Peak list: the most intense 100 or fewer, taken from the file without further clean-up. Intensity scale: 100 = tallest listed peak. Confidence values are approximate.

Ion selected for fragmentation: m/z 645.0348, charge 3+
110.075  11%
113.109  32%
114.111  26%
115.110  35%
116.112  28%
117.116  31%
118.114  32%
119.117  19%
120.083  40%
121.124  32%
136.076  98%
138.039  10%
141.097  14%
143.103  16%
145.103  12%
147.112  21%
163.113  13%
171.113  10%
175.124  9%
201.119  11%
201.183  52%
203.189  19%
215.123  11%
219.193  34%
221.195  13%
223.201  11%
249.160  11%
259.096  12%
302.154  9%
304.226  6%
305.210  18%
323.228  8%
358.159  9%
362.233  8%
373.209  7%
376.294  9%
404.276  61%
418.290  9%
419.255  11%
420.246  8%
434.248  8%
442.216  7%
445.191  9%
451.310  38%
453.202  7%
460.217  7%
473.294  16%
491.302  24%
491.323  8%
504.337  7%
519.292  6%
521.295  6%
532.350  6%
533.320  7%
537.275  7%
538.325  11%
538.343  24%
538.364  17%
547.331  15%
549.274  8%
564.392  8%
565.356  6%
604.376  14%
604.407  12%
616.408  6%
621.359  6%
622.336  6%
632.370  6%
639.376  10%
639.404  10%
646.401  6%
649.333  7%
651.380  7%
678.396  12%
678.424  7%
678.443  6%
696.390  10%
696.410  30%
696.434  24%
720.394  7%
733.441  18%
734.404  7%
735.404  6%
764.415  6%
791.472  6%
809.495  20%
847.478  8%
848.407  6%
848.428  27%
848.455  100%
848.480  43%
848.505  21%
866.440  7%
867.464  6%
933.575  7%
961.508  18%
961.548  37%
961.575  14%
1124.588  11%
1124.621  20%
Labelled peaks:
* 451.310 = y1 +K(+304.21)
* 538.343 = y2 +S
* 639.404 = y3 +T
* 696.410 = y4 +G
* 809.495 = y5 +L
* 404.276 = b1 +(+304.21)-V
* 491.302 = b2 +S
* 604.407 = b3 +L
* 733.441 = b4 +E
* 848.455 = b5 +D
* 961.548 = b6 +L
* 1124.621 = b7 +Y
* 678.396 = y4-H2O
* 791.472 = y5-H2O
* 473.294 = b2-H2O
* 639.376 = precursor-NH3+++
* 358.159 = int LED
* 445.191 = int SLED
* 136.076 = immonium Y
* 305.210 = cleaved tag
* 113.109 = reporter ion
* 114.111 = reporter ion
* 115.110 = reporter ion
* 116.112 = reporter ion
* 117.116 = reporter ion
* 118.114 = reporter ion
* 119.117 = reporter ion
Ranking:
1. (+304.21)-VSLEDLYLGTSK(+304.21) (confident, 99%)
Mods: an iTRAQ 8-plex tag on the N-terminus and an iTRAQ 8-plex tag on K12
Calculated monoisotopic mass: 1932.1029 Da
Mass error: -10.5 ppm
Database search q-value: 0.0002
Measured neutral mass: 1932.083 Da

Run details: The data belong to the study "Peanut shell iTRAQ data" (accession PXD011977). Origin (species): Arachis hypogaea. Sample details: run type: fraction series; material: shell; extract: high-pH reversed-phase peptide fraction; itraq channels: mixed treatment conditions. Proteolysis was carried out with trypsin. The peptides were measured on TripleTOF 5600.